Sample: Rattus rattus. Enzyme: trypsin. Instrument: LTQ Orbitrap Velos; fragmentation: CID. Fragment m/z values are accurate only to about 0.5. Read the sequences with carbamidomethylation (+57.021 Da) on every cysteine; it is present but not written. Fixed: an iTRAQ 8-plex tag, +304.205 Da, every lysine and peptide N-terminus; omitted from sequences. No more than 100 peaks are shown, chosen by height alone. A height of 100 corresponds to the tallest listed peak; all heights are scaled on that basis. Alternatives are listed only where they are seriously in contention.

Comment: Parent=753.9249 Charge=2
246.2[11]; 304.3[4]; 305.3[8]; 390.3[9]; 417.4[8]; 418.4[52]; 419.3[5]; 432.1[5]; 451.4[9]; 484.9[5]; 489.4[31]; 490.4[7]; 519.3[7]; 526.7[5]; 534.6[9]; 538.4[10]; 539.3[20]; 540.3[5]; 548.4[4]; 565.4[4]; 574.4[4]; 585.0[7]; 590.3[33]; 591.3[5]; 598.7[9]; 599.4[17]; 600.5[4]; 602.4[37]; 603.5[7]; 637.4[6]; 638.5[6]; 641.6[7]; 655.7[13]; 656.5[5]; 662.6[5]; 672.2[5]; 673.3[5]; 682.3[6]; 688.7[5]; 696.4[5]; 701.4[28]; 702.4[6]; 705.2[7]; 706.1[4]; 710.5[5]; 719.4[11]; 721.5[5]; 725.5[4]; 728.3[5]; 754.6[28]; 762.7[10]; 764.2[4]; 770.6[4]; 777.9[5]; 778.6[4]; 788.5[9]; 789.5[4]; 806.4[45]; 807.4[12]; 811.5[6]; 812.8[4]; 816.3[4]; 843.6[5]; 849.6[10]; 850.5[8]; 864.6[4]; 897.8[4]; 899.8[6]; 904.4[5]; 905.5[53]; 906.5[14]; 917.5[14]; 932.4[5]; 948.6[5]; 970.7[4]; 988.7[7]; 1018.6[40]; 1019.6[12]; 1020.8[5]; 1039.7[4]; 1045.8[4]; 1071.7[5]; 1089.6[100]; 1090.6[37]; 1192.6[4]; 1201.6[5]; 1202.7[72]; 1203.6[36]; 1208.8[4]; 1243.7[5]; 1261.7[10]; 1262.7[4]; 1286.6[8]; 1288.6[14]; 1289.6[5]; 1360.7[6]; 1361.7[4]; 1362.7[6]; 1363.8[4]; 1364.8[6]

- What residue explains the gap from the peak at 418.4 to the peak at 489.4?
  Spacing 71.0 -> alanine (A), residue mass 71.0.

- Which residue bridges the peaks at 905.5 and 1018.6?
  gap=113.1; residue=leucine or isoleucine (L/I); residue mass=113.1

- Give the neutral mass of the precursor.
  Mass (neutral) 1505.835 Da, computed as (m/z − 1.00728) × 2.

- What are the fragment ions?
  246.2  y2 +AR
519.3  y5 +GSE
590.3  y6 +A
719.4  y7 +E
806.4  y8 +S
905.5  y9 +V
1018.6  y10 +L
1089.6  y11 +A
418.4  b1 +I
489.4  b2 +A
602.4  b3 +L
788.5  b5 +VS
917.5  b6 +E
988.7  b7 +A
1045.8  b8 +G
1261.7  b10 +SE
1071.7  y11-H2O
770.6  b5-H2O
970.7  b7-H2O
1243.7  b10-H2O
390.3  a1
574.4  a3
701.4  y7-H2O or b4
419.3  b1 isotope
490.4  b2 isotope
591.3  y6 isotope
603.5  b3 isotope
789.5  b5 isotope
807.4  y8 isotope
906.5  y9 isotope
1019.6  y10 isotope
1090.6  y11 isotope
1262.7  b10 isotope

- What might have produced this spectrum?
  IALVSEAGSEAR
Confidence: near certain
Other candidates: none